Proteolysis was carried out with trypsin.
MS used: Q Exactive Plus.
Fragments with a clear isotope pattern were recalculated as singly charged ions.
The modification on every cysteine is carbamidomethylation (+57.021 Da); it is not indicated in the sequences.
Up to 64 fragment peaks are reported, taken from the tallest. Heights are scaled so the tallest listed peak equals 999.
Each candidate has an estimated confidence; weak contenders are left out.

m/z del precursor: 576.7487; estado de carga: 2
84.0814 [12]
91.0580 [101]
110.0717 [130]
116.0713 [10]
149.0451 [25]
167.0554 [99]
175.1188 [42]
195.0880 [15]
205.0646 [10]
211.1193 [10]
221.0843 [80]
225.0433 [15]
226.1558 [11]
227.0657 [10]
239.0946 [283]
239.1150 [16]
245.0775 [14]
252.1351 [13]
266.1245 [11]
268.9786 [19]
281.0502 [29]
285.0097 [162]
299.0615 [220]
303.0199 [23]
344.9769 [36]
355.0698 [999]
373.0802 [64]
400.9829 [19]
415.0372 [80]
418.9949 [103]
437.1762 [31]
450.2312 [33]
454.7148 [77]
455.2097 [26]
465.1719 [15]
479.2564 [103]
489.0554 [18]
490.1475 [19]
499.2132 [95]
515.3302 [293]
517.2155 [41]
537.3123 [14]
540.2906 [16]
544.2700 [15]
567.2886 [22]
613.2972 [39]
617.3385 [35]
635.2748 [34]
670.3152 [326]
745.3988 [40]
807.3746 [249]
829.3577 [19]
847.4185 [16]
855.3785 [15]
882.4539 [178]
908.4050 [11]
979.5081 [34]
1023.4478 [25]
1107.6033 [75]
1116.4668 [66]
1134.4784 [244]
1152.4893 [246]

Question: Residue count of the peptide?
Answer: 10 residues long.

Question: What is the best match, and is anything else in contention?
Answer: EDTHGYSTSR
Match probability: 0.99

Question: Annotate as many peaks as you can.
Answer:
y1: 175.12
y4: 450.23
y5: 613.30
y6: 670.32
y7: 807.37
y8++: 454.71
y9: 1023.45
b2: 245.08
b2-H2O: 227.07
b4-H2O: 465.17
b8-H2O++: 437.18
parent: 1152.49
imm(H): 110.07

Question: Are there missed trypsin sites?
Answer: No missed sites.

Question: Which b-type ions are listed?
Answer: b2.

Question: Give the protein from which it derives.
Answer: Alanine transaminase (alaC, A0A072ZKX6), residues 65 to 74 (other genes whose proteins hold it: 5).